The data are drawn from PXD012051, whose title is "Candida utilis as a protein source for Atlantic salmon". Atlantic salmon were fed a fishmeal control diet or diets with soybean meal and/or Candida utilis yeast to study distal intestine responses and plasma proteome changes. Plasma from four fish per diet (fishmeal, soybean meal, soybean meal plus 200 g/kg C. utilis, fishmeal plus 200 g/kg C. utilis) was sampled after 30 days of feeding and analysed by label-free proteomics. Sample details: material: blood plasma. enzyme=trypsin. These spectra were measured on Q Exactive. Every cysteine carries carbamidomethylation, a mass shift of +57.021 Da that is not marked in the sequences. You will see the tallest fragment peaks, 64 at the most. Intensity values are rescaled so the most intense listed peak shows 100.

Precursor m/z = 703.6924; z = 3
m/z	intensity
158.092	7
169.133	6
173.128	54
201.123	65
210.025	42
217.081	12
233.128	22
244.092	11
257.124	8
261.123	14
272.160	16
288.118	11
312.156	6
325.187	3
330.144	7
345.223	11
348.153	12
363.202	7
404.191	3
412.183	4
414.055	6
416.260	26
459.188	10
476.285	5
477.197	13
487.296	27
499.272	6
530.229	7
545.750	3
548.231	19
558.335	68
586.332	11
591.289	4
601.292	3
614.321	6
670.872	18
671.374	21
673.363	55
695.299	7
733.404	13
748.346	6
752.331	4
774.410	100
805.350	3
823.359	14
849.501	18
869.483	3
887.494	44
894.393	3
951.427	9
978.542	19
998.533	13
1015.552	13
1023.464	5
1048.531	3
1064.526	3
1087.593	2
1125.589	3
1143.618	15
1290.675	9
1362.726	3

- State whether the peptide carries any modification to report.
  The answer is no.

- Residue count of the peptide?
  21 residues long.

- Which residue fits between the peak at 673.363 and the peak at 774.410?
  The residue matching the gap of 101.047 is threonine (T), residue mass 101.048.

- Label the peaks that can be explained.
  345.223 (y3 +AVR), 416.260 (y4 +A), 487.296 (y5 +A), 558.335 (y6 +A), 673.363 (y7 +D), 774.410 (y8 +T), 887.494 (y9 +L), 1015.552 (y10 +Q), 1143.618 (y12 +GA), 1290.675 (y13 +F), 201.123 (b2 +SL), 272.160 (b3 +A), 748.346 (b7), 158.092 (y1-NH3), 869.483 (y9-H2O), 998.533 (y10-NH3), 499.272 (y10-H2O 2+), 1125.589 (y12-H2O), 601.292 (b6-H2O), 173.128 (a2), 217.081 (int(SE)), 233.128 (int(PY-CO)), 257.124 (int(GAQ)), 261.123 (int(PY)), 288.118 (int(SEA)), 330.144 (int(PYS-H2O)), 348.153 (int(PYS)), 404.191 (int(FGAQ)), 477.197 (int(PYSE)), 548.231 (int(PYSEA)), 695.299 (int(PYSEAF))

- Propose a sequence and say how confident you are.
  SLAPYSEAFGAQLTDAAAAVR
Match confidence: 0.99

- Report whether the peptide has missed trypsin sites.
  Zero missed sites.